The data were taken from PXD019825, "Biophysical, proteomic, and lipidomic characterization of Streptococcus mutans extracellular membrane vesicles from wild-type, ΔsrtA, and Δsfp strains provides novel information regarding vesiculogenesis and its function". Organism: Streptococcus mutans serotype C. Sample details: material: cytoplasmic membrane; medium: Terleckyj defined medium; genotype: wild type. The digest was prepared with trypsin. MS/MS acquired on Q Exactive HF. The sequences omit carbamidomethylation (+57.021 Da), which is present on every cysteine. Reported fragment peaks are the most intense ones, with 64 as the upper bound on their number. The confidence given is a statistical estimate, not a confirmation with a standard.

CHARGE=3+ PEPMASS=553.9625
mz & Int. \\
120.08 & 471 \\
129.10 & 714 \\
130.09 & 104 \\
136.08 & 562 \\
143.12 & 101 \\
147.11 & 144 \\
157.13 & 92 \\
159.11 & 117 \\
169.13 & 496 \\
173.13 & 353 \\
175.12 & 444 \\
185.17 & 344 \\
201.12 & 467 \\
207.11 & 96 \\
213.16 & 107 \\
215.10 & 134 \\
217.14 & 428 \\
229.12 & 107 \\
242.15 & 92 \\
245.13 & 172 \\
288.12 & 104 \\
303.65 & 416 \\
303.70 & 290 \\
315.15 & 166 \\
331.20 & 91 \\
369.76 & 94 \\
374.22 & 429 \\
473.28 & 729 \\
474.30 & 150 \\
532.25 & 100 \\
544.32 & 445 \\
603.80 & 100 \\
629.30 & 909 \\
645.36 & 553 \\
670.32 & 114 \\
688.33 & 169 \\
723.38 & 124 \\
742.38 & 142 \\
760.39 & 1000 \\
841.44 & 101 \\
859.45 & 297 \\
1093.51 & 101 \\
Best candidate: IMVDTGALVDTAVAQR
ID confidence: almost certain, 99%
Also possible: n/a
Modified residues: none | Calculated monoisotopic mass: 1658.8662 Da | Share of listed intensity explained: 48% | Cleavages seen: 9 of 15 | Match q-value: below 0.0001 | Source protein: tRNA epoxyqueuosine(34) reductase QueG (queG, A0AAX1K3K0) | Taxon: Streptococcus mutans | Observed mass: 1658.866 Da
Identified fragments: 175.12 = y1, 374.22 = y3, 473.28 = y4, 544.32 = y5, 645.36 = y6, 760.39 = y7, 859.45 = y8, 245.13 = b2, 688.33 = b7, 742.38 = y7-H2O, 841.44 = y8-H2O, 670.32 = b7-H2O, 217.14 = a2, 185.17 = int(LV-CO), 213.16 = int(LV), 215.10 = int(VD), 242.15 = int(GAL), 288.12 = int(DTA)